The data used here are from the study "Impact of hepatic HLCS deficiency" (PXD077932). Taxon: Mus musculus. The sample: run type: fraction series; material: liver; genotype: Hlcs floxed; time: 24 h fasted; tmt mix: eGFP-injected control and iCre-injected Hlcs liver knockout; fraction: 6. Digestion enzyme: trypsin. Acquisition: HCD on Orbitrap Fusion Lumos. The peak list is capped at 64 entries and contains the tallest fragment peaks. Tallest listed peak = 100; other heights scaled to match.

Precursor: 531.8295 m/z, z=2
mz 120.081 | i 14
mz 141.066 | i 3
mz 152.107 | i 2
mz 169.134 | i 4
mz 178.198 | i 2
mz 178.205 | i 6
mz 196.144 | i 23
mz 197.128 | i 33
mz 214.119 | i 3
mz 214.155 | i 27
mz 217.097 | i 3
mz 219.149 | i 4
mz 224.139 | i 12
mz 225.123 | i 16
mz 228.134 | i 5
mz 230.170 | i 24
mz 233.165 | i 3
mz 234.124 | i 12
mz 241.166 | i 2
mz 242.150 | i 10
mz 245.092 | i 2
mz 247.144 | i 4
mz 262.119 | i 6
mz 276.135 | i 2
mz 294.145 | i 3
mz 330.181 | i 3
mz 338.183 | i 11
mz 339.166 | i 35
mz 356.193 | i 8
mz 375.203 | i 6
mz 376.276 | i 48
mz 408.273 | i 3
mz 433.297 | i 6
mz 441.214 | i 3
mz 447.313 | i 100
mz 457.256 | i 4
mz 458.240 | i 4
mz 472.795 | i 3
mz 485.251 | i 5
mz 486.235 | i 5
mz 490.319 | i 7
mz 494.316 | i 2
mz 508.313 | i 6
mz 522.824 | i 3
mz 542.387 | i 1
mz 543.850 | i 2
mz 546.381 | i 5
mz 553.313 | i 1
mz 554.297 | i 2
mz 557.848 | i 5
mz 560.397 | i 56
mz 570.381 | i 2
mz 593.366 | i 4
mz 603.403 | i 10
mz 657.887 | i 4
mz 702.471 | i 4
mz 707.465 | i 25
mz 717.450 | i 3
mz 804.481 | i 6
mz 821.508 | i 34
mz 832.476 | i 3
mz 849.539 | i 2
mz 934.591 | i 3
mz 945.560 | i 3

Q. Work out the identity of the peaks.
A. 376.276 y1; 447.313 y2; 560.397 y3; 707.465 y4; 821.508 y5; 934.591 y6; 242.150 b2; 356.193 b3; 542.387 y3-H2O; 804.481 y5-NH3; 224.139 b2-H2O; 225.123 b2-NH3; 338.183 b3-H2O; 339.166 b3-NH3; 485.251 b4-H2O; 486.235 b4-NH3; 214.155 a2; 522.824 precursor-H2O²⁺; 228.134 internal LN; 234.124 internal NF-CO; 262.119 internal NF; 375.203 internal LNF; 120.081 imm. F; 230.170 intact tag

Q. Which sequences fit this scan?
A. QLNFLAK(tmt) - 99%

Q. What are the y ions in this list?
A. y1, y2, y3, y4, y5 and y6.

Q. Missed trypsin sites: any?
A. No.

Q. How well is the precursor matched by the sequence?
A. Referenced to the computed m/z of 531.8291, the error is +0.8 ppm.